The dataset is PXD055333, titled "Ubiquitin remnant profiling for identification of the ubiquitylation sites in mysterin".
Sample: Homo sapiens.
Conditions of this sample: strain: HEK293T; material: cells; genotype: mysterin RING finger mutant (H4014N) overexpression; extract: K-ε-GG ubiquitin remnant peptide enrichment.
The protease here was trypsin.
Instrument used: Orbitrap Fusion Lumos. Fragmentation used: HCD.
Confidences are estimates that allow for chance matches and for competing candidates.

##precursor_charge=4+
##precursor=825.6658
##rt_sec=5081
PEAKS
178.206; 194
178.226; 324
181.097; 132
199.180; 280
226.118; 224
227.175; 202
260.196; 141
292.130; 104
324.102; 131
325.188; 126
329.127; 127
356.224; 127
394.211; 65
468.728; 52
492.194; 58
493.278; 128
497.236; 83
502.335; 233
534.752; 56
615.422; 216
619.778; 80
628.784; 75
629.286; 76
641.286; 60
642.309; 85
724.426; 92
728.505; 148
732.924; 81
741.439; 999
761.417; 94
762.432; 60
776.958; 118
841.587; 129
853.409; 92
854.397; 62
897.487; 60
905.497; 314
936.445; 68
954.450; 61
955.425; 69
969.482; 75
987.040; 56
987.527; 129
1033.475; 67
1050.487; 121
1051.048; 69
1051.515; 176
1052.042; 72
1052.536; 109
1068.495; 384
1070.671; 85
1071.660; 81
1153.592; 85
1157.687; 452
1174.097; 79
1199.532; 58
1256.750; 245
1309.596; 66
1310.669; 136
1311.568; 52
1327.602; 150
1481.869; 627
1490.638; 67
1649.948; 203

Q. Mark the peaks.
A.
260.196 y2+ +IK
502.335 y3+ +K[+114.0429]
615.422 y4+ +L
728.505 y5+ +L
841.587 y6+ +L
1070.671 y8+ +ND
1157.687 y9+ +S
1256.750 y10+ +V
1481.869 y12+ +PQ
741.439 y12++
776.958 y13++ +A
1649.948 y14+ +P
905.497 y15++ +C[+57.0215]
987.040 y16++ +Y
1051.048 y18++ +GA
227.175 b2+ +LL
356.224 b3+ +E
642.309 b7+
853.409 b9+ +PN
954.450 b10+ +T
1068.495 b12+ +GG
1199.532 b13+ +M
1327.602 b15+ +GA
1490.638 b16+ +Y
732.924 y12-NH3++
936.445 b10-H2O+
1050.487 b12-H2O+
1309.596 b15-H2O+
199.180 a2+
226.118 internal PQ
292.130 internal GAY
324.102 internal YC[+57.0215]
325.188 internal PQV
329.127 internal C[+57.0215]PA
394.211 internal PAPQ
492.194 internal AYC[+57.0215]P
493.278 internal PAPQV
641.286 internal PQVSND

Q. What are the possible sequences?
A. LLEGDGGPNTGGMGAYC[+57.0215]PAPQVSNDLLLK[+114.0429]IK
Assignment confidence: very high
Also possible: none in contention

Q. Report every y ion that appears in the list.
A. y2, y3, y4, y5, y6, y8, y9, y10, y12, y13, y14, y15, y16 and y18.

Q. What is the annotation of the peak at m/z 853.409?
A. m/z 853.409 = b9+; the first 9 residues (LLEGDGGPN), charge 1+.

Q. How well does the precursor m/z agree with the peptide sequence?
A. The calculated m/z comes out at 825.6654, for an error of +0.5 ppm.

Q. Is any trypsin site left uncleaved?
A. No missed sites.